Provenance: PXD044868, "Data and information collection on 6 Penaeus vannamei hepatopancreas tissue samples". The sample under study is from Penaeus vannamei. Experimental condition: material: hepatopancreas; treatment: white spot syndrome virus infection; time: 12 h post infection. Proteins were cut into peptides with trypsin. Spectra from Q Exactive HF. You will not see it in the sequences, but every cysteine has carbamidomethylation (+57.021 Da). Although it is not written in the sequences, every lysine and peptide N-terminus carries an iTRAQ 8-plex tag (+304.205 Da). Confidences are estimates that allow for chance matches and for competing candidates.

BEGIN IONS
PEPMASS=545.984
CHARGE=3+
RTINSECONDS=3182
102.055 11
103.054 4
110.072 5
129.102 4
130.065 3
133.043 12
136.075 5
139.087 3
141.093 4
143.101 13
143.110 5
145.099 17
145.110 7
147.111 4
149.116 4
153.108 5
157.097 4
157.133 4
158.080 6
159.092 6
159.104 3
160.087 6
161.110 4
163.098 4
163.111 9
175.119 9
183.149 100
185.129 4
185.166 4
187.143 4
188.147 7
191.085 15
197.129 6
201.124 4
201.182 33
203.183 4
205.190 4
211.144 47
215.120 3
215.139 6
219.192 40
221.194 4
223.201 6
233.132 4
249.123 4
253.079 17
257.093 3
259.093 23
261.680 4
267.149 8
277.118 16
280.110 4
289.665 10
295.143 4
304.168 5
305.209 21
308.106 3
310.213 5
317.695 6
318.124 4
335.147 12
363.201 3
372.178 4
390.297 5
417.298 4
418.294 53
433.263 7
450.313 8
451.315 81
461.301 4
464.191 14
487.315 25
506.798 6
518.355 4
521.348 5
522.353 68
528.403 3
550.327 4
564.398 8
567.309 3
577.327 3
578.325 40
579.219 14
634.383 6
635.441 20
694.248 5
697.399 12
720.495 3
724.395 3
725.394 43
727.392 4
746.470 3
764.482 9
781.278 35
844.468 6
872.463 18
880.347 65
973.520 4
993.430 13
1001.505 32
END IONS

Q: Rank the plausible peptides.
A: ICFFEIAK, probability 99%

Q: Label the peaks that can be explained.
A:
imm E 102.055
imm C(cam) 133.043
y2²⁺ 261.680
tag ion 305.209
a1 390.297
b1 418.294
y1 451.315
y2 522.353
a2 550.327
b2 578.325
y3 635.441
a3 697.399
b3 725.394
y4-H2O 746.470
y4 764.482
a4 844.468
b4 872.463
b5 1001.505